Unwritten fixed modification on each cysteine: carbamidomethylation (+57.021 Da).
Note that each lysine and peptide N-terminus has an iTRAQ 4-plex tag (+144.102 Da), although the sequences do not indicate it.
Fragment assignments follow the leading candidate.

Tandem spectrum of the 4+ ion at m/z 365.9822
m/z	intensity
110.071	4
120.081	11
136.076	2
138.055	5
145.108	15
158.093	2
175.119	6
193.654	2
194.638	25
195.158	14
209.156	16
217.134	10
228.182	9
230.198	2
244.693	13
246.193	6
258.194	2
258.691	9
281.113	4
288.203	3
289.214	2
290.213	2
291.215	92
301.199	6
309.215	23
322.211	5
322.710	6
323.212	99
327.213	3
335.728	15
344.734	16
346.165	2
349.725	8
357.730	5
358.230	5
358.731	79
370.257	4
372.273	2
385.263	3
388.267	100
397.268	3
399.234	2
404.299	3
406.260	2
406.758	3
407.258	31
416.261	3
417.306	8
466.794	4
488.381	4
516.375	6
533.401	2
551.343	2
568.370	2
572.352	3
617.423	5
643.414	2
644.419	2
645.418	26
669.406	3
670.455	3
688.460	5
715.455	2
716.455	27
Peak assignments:
imm(F)	120.081
intact tag	145.108
y2^2+	194.638
b1^2+	209.156
b2^2+	258.691
y1	291.215
b3^2+	323.212
b4-18^2+	349.725
b4^2+	358.731
y2-18	370.257
y2	388.267
b5^2+	407.258
b1	417.306
a2	488.381
b2	516.375
a3	617.423
b3	645.418
a4	688.460
b4	716.455
Plausible peptides: {"KVEAPFIPK": "90%"}
Elemental formula: C62[13C]9H117N14[15N]3O15 | Calculated mass: 1459.9128 Da | Matched intensity: 72% | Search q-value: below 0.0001 | Neutral mass: 1459.900 Da

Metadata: organism=Mus musculus. Sample details: material: sperm; itraq mix: Cmtm4 knockout and wild type. For digestion, trypsin was used. Which instrument? Q Exactive.